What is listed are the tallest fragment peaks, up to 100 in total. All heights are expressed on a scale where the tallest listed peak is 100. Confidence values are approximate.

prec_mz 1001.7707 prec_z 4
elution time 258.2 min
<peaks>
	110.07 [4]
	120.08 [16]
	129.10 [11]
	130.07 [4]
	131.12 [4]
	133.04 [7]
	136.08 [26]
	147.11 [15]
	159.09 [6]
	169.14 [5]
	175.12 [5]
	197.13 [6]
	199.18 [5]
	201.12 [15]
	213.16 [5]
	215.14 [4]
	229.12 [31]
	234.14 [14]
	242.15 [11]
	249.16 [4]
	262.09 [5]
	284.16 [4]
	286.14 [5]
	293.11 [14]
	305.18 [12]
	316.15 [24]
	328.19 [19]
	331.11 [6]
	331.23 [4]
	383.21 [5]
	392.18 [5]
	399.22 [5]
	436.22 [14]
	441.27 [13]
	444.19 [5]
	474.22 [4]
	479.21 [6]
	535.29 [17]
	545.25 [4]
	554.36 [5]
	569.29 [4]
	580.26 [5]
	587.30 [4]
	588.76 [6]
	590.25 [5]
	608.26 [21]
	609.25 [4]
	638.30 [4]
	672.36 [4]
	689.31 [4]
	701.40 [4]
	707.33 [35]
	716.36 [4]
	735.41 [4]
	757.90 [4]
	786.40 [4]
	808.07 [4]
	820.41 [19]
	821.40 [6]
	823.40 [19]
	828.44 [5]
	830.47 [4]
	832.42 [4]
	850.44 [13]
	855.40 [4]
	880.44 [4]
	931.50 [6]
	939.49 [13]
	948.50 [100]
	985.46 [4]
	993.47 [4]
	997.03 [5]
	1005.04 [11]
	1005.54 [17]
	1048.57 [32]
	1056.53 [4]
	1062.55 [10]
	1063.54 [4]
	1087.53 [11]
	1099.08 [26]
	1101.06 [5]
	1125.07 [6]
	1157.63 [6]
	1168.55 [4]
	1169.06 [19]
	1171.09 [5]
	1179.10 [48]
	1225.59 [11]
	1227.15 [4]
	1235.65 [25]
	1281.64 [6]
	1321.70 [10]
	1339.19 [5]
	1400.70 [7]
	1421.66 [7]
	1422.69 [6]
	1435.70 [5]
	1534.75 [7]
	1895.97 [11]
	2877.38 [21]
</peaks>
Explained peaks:
110.07: Imm-H
129.10: y1-H2O
133.04: Imm-C(cam)
136.08: Imm-Y
147.11: y1
159.09: Imm-W
169.14: internal-PV-CO
197.13: internal-PV
201.12: internal-SL
213.16: internal-VI
215.14: internal-TL
229.12: internal-DL
234.14: y2
242.15: internal-IQ
262.09: internal-C[Carbamidomethyl]T
286.14: internal-LDG
293.11: internal-YE
305.18: y3
316.15: b3
383.21: internal-PVW
392.18: internal-DLY
399.22: internal-LDGL
436.22: y4
479.21: b4
535.29: y5
590.25: b5-H2O
608.26: b5
689.31: b6-H2O
707.33: b6
735.41: y7
786.40: y21+++
820.41: b7
830.47: y8-H2O
850.44: y15++
939.49: y17-H2O++
948.50: y17++
1005.04: y18++
1005.54: y18++ 13C
1048.57: y19++
1099.08: y20++
1157.63: y11
1179.10: y21++
1227.15: y22-NH3++
1235.65: y22++
1400.70: y13
1421.66: b13
1534.75: b14
1895.97: y17
Putative IDs:
1. SDLYEVIQSTLDGLLC[Carbamidomethyl]TSLPVWLENHTALTVVMASK - 0.98
Modifications: carbamidomethylation on C16; From protein: Trifunctional purine biosynthetic protein adenosine-3 (GART, P22102); Residues: 307-342; Species: Homo sapiens

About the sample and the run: Material from Homo sapiens was analysed. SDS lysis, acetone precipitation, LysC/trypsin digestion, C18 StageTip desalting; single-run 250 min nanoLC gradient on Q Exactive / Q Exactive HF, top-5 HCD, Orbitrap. Sample conditions: material: cell line; strain: TOV112DR. Enzymatic digestion was performed using trypsin. The experiment used HCD for fragmentation.